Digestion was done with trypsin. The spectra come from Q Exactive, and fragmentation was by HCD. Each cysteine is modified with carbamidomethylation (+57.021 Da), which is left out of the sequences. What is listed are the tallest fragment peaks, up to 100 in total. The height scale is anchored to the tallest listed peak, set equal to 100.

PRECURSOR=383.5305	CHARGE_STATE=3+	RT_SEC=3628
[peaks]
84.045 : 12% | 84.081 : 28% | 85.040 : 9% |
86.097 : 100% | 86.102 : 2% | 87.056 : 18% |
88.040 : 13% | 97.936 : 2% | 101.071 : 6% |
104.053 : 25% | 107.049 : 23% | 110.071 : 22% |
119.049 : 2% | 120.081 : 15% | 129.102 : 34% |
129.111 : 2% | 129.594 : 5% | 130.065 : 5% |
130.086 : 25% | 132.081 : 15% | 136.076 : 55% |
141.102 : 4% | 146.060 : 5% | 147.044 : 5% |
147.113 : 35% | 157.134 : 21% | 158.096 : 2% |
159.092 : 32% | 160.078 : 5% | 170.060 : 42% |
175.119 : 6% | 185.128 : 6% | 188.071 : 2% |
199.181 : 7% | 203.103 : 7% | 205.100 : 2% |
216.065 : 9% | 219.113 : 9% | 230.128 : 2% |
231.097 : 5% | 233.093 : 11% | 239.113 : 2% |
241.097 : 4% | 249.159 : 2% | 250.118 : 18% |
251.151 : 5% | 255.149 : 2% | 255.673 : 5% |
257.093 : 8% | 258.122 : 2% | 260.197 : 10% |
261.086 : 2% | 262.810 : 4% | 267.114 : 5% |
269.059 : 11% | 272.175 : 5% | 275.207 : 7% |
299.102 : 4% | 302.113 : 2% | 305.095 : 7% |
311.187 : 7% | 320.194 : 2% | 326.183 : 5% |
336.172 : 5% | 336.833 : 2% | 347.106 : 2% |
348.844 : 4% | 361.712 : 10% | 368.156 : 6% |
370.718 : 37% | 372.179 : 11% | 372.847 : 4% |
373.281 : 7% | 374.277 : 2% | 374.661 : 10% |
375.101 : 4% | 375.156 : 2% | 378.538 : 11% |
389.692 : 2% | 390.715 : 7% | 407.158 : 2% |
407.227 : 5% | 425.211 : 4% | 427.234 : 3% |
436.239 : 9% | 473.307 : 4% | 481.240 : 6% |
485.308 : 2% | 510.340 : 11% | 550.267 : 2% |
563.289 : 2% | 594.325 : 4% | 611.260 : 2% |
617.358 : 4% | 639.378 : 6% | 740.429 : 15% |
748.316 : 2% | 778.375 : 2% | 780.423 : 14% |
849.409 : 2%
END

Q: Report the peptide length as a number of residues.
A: A total of 9 residues.

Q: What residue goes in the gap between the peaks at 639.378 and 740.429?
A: Delta = 101.051; match: threonine (T) (residue mass 101.048).

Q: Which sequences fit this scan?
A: NYMTEHLLK, 0.99

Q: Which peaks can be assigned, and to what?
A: 147.113 [y1]; 260.197 [y2]; 373.281 [y3]; 510.340 [y4]; 255.673 [y4(2+)]; 639.378 [y5]; 320.194 [y5(2+)]; 740.429 [y6]; 370.718 [y6(2+)]; 436.239 [y7(2+)]; 129.102 [y1-H2O]; 130.086 [y1-NH3]; 311.187 [y5-H2O(2+)]; 361.712 [y6-H2O(2+)]; 427.234 [y7-H2O(2+)]; 261.086 [b2-NH3]; 87.056 [a1]; 250.118 [a2]; 203.103 [int TE-CO]; 231.097 [int TE]; 251.151 [int HL]; 368.156 [int TEH]; 481.240 [int TEHL]; 84.045 [Imm-E-H2O]; 84.081 [Imm-K-NH3]; 86.097 [Imm-L/I]; 104.053 [Imm-M]; 110.071 [Imm-H]; 136.076 [Imm-Y]

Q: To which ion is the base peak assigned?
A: At m/z 86.097: Imm-L/I, corresponding to the immonium ion of leucine or isoleucine.